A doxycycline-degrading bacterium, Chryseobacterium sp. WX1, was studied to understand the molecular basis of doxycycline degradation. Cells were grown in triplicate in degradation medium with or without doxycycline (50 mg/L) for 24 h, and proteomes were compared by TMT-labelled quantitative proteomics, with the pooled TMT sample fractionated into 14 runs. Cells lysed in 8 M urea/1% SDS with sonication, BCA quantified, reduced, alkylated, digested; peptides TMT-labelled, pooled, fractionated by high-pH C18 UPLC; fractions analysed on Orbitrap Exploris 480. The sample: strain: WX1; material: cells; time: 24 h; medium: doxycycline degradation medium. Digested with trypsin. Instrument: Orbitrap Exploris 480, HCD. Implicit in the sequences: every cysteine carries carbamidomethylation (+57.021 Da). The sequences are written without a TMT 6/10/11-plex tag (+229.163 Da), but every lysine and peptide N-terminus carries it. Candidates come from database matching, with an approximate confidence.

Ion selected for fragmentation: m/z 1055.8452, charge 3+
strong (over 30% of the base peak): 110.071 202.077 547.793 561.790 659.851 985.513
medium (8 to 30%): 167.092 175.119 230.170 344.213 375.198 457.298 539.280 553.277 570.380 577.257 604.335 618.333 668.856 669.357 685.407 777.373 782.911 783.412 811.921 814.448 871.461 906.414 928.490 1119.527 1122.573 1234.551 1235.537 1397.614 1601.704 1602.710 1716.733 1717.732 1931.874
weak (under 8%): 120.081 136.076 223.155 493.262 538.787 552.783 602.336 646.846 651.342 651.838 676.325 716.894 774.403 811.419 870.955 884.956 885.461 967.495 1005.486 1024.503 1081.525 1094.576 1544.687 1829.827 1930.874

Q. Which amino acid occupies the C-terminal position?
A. Arginine [R].

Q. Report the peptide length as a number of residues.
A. 26 residues long.

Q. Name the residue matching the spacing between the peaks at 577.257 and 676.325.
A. The gap amounts to 99.068; the matching residue is valine (V) at residue mass 99.068.

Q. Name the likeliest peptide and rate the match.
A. NLIDENGHITIDGFYDNVETVSDAER
Probability: 0.99

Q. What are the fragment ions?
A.
ion	m/z
y1	175.119
y3	375.198
y5	577.257
y6	676.325
y7	777.373
y8	906.414
y9	1005.486
y10	1119.527
y11	1234.551
y12	1397.614
y13	1544.687
y14	1601.704
y15	1716.733
y16	1829.827
y17	1930.874
b1	344.213
b2	457.298
b3	570.380
b4	685.407
b5	814.448
b6	928.490
b7	985.513
b8	1122.573
b8^2	561.790
b9^2	618.333
b10^2	668.856
b12^2	782.911
b13^2	811.419
b14^2	884.956
b7-H2O	967.495
b8-H2O^2	552.783
b8-NH3^2	553.277
b10-H2O^2	659.851
b12-NH3^2	774.403
a8	1094.576
immonium H	110.071
immonium F	120.081
immonium Y	136.076
tag ion	230.170
b10^2 iso1	669.357
b12^2 iso1	783.412
b13^2 iso1	811.921
b14^2 iso1	885.461
y14 iso1	1602.710
y15 iso1	1717.732
y17 iso1	1931.874